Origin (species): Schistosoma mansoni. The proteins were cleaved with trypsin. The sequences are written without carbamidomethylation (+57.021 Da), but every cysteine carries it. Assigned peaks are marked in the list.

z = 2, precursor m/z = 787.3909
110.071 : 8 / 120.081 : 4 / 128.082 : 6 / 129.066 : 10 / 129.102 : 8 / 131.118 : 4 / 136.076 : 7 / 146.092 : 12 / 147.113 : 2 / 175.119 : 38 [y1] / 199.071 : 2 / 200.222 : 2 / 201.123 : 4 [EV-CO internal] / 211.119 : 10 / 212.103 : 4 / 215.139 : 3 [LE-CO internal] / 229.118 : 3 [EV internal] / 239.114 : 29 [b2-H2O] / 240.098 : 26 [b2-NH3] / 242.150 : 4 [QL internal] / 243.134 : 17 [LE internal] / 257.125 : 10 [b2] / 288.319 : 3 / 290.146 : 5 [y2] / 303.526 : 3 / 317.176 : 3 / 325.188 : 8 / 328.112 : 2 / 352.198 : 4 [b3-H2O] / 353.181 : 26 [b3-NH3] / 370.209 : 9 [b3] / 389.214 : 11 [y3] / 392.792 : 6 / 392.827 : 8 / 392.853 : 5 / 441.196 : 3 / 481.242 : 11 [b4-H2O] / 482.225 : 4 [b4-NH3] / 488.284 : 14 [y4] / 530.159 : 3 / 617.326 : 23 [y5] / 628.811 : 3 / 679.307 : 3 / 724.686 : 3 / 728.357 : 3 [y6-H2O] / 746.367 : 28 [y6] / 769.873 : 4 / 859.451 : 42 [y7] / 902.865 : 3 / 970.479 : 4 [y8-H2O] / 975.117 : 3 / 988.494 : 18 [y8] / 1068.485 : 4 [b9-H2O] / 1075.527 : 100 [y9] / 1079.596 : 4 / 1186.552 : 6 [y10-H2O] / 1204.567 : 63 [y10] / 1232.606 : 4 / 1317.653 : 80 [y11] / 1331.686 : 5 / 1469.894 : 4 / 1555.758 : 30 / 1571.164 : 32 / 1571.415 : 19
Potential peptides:
* QQLESELEEVVDR, probability 99%
Mods: none | Calculated mass: 1572.7631 Da | Explained intensity: 71%